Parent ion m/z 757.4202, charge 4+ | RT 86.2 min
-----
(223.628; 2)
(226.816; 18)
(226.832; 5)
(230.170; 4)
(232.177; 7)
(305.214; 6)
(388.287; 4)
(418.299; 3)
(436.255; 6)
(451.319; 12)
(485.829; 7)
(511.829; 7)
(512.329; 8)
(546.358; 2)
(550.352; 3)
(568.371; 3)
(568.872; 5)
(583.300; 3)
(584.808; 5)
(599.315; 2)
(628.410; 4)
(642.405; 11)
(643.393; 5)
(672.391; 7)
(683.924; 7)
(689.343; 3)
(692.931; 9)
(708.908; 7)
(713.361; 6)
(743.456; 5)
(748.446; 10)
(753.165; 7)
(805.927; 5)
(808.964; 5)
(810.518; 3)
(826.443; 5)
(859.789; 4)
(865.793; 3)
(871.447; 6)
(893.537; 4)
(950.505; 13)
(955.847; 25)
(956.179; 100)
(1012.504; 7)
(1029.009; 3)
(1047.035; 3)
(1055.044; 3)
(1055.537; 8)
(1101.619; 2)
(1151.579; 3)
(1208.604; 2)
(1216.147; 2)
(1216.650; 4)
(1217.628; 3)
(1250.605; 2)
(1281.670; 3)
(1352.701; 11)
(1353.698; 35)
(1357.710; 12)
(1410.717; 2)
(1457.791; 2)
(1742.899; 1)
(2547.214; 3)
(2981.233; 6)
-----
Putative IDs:
#1 (tmtpro)-MYNIADRLETVMWESK(tmtpro)K(tmtpro), probability 0.99
Modifications: a TMTpro tag on the N-terminus, a TMTpro tag on K16 and a TMTpro tag on K17
Monoisotopic mass: 3025.6551 Da
Mass error: -1.1 ppm
Explained intensity: 23%
Bond coverage: 12 of 16
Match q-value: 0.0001
Measured neutral mass: 3025.652 Da
Explained peaks: [(451.319, "y1"), (485.829, "y3++"), (550.352, "y4++"), (643.393, "y5++"), (708.908, "y6++"), (808.964, "y8++"), (672.391, "y11+++"), (436.255, "b1"), (599.315, "b2"), (713.361, "b3"), (826.443, "b4"), (1012.504, "b6"), (584.808, "b7++"), (1410.717, "b9"), (805.927, "b11++"), (871.447, "b12++"), (1029.009, "b14++"), (1151.579, "b7-NH3"), (753.165, "p-NH3++++"), (305.214, "whole tag")]

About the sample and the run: The digest was prepared with trypsin. Instrument used: Orbitrap Fusion Lumos.